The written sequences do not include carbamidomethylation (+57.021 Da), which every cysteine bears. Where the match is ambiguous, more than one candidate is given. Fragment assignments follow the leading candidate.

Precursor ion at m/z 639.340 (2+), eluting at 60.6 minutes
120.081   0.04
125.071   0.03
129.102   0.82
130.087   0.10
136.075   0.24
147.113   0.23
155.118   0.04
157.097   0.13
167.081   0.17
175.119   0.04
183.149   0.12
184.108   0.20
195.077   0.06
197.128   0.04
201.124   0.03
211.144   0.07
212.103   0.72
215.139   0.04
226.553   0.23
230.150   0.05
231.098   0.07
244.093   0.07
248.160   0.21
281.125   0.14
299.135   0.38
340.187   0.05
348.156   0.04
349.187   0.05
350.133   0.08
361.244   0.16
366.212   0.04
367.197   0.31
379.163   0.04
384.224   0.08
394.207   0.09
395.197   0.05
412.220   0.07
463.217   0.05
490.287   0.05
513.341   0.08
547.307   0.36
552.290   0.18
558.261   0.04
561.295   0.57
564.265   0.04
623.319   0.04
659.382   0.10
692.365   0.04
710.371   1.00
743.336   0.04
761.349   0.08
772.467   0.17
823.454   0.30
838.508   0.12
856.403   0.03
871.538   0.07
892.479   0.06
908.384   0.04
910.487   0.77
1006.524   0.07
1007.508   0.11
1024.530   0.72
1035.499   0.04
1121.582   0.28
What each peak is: 710.37: y6, 129.10: a2, 910.49: y8, 1024.53: y9, 212.10: PN internal, 561.30: y10++, 299.14: PNS internal, 547.31: y5, 823.45: y7, 1121.58: y10, 136.08: immonium Y, 147.11: y1, 248.16: y2, 184.11: PN-CO internal, 552.29: y10-H2O++, 361.24: y3, 281.13: PNS-H2O internal, 157.10: b2, 1007.51: y9-NH3, 130.09: y1-NH3, 350.13: YGE internal, 412.22: PNSI internal, 1006.52: y9-H2O, 892.48: y8-H2O, 463.22: IYGE internal, 230.15: y2-H2O, 490.29: y4, 197.13: VP internal, 215.14: LT internal, 692.37: y6-H2O, 201.12: SI internal
Best match: GVPNSIYGELTK
P(correct): 99%
Molecular formula: C57H92N14O19 | Monoisotopic mass: 1276.6663 Da | Matched intensity: 76% | Bond coverage: 10 of 11 | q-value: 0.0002 | Protein: Fructose-1-phosphate kinase/fructose-6-phosphate kinase (Ferpe_1080, H9UCE2) | Taxon: Fervidobacterium pennivorans | Observed mass: 1276.665 Da | Order not shown by the fragments: G1-V2

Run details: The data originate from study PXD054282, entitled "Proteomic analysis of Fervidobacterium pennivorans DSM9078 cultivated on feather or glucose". Organism: Fervidobacterium pennivorans DSM 9078. Sample conditions: strain: DSM 9078; genome: CP003260. Digestion protease: trypsin. What were the spectra measured on? Orbitrap Exploris 480.